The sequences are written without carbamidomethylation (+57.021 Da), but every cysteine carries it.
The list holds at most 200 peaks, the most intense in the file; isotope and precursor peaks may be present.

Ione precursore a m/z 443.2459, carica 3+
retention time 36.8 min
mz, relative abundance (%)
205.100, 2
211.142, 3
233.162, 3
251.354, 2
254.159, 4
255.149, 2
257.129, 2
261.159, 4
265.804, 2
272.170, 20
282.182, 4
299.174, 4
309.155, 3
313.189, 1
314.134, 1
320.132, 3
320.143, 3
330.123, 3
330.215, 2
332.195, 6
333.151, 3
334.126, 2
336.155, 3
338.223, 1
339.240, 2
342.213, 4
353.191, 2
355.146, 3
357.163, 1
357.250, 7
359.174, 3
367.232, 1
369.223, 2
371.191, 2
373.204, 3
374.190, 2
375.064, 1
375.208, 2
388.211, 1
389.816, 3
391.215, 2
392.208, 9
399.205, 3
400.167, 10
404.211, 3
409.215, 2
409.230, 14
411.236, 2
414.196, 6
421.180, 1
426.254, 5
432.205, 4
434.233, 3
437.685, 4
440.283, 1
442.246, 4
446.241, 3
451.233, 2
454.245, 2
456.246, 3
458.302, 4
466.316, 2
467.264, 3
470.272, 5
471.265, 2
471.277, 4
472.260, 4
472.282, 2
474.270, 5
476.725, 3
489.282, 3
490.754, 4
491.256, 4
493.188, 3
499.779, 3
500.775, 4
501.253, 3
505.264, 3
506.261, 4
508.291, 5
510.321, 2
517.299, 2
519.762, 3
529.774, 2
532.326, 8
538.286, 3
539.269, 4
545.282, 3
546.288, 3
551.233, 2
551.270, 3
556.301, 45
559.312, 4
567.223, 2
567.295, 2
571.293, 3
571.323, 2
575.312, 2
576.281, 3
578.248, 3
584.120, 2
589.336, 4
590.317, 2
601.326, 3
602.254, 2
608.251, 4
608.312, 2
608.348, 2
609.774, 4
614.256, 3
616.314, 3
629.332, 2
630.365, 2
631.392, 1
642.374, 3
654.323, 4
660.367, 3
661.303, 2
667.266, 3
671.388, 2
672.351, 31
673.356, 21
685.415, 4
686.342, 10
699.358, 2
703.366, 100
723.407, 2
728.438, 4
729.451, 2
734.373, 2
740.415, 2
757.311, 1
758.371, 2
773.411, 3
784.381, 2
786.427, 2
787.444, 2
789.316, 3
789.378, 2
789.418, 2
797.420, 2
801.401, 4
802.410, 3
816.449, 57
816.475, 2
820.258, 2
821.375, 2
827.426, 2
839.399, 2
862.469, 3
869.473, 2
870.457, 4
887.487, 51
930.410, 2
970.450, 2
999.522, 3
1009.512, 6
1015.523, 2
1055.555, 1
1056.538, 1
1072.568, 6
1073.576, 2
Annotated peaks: {"272.170": "y2", "409.230": "y3", "556.301": "y4", "703.366": "y5", "816.449": "y6", "887.487": "y7", "1072.568": "y9", "313.189": "b4", "254.159": "y2-H2O", "392.208": "y3-NH3", "538.286": "y4-H2O", "539.269": "y4-NH3", "686.342": "y5-NH3", "870.457": "y7-NH3", "233.162": "int LF-CO", "261.159": "int LF", "332.195": "int ALF", "432.205": "int FFH", "545.282": "int LFFH", "1073.576": "y9 M+1"}
Matches: {"AAIGQALFFHPR": 0.99}
Calculated monoisotopic mass: 1326.7197 Da; Precursor error: -2.9 ppm; Matched intensity: 45%; Cleavages seen: 8 of 11; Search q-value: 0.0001; Source protein: Anti-anti sigma factor/receiver protein PhyR (phyR, A0A0H3CBZ6); Residues: 249-260; Taxon: Caulobacter vibrioides; Precursor neutral mass: 1326.716 Da

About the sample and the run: Derived from Caulobacter vibrioides NA1000. Recorded for this sample: strain: NA1000; material: whole cells. The proteins were cleaved with trypsin. Instrument | timsTOF Pro.